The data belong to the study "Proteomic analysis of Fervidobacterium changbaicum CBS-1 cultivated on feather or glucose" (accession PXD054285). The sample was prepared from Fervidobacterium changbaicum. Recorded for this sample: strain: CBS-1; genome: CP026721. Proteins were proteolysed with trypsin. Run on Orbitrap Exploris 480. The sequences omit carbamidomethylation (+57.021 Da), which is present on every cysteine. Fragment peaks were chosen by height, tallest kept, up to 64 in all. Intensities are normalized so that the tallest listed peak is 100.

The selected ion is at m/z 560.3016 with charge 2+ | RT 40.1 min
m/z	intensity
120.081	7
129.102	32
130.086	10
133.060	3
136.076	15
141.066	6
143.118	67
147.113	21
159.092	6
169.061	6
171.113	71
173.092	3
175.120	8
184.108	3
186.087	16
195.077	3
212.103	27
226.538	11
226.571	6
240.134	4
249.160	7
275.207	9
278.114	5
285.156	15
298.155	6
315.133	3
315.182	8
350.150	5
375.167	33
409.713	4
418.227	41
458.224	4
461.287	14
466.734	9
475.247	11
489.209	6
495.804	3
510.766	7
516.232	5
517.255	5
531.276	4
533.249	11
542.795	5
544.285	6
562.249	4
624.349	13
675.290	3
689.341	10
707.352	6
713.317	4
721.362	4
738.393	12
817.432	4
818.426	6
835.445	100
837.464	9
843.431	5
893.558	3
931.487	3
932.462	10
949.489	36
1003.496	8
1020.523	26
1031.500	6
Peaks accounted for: 147.113 y1, 275.207 y2, 461.287 y3, 624.349 y4, 738.393 y5, 835.445 y6, 418.227 y6^2+, 949.489 y7, 475.247 y7^2+, 1020.523 y8, 510.766 y8^2+, 171.113 b2, 285.156 b3, 129.102 y1-18, 130.086 y1-17, 721.362 y5-17, 818.426 y6-17, 409.713 y6-17^2+, 932.462 y7-17, 466.734 y7-17^2+, 1003.496 y8-17, 143.118 a2, 184.108 int(NP-28), 186.087 int(AN), 212.103 int(NP), 278.114 int(NY), 315.182 int(WK), 350.150 int(YW), 375.167 int(PNY), 489.209 int(NPNY), 689.341 int(PNYWK), 136.076 imm. Y, 159.092 imm. W
Candidate sequences:
  VANPNYWKK (prob. 99%)
Calculated mass: 1118.5873 Da | Precursor mass error: +1.2 ppm | Explained intensity: 80% | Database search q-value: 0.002 | Species: Fervidobacterium changbaicum | Precursor neutral mass: 1118.589 Da | Termini: one end was not made by the enzyme